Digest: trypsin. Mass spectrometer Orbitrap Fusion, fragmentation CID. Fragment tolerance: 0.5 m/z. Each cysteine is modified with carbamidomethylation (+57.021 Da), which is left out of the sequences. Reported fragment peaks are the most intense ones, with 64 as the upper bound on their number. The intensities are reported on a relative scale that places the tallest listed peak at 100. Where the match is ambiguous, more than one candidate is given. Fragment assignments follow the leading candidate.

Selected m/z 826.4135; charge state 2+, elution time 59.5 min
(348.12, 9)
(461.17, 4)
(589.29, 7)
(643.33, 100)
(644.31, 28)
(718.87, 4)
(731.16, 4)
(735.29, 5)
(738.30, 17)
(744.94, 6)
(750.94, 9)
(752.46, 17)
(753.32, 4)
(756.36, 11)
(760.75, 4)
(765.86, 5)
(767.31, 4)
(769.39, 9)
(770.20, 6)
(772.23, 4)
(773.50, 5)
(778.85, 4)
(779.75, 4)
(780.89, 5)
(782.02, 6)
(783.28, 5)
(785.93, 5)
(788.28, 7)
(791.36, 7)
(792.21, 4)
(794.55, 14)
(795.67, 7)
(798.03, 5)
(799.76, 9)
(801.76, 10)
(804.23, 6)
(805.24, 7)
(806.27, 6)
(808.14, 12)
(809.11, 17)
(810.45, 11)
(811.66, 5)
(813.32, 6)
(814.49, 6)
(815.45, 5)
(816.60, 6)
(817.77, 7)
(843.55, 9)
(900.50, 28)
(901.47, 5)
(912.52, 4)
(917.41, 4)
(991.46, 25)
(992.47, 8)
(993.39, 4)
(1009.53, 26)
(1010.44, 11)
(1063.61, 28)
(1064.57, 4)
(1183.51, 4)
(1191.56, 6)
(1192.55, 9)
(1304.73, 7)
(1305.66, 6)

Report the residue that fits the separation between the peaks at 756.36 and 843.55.
Subtraction gives 87.19, which matches the residue mass of serine (S) (87.03).

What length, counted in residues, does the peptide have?
Residue count: 14.

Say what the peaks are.
b3 = 348.12, b4 = 461.17, b5 = 589.29, y5 = 643.33, y5 iso1 = 644.31, b6-NH3 = 735.29, b6 = 752.46, b6 iso1 = 753.32, y6 = 756.36, b7-H2O = 791.36, b7-H2O iso1 = 792.21, y7 = 843.55, y8 = 900.50, y8 iso1 = 901.47, b9-H2O = 991.46, b9 = 1009.53, b9 iso1 = 1010.44, y9 = 1063.61, y9 iso1 = 1064.57, y10 = 1191.56, y11 = 1304.73, y11 iso1 = 1305.66

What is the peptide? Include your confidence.
M[Oxidation]AELQYGSIPELER
How sure: almost certain, 99%
Close rivals: none